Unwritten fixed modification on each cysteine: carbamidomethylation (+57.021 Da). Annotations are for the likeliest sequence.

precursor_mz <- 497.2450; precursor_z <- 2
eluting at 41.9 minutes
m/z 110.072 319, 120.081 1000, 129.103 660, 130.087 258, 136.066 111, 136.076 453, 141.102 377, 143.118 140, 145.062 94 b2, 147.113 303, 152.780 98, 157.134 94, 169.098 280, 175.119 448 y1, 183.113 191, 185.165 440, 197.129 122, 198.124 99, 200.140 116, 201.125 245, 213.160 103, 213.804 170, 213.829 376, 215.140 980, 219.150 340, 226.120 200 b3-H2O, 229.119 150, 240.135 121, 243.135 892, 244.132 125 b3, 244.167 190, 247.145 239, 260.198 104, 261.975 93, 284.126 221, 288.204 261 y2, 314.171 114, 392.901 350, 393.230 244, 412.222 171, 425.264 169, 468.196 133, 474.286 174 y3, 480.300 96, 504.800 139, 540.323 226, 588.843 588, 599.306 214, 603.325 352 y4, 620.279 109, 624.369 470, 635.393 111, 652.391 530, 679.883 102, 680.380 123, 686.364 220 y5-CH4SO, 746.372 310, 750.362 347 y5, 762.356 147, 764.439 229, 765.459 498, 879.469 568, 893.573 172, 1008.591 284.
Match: GSVM(+15.99)EWLR (prob. 90%)
Elemental formula: C43H68N12O13S
Monoisotopic mass: 992.4750 Da
Cleavages seen: 6 of 7
Source protein: Phospholipase B-like (plbd2, A2RV19)
Position in protein: 301-308
Precursor neutral mass: 992.475 Da
Order not fixed by the main ion series: G1-S2

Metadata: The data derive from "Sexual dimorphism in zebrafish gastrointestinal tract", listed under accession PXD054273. The sample material stems from Danio rerio. Proteolysis: trypsin. Fragmentation: HCD; instrument: Q Exactive HF.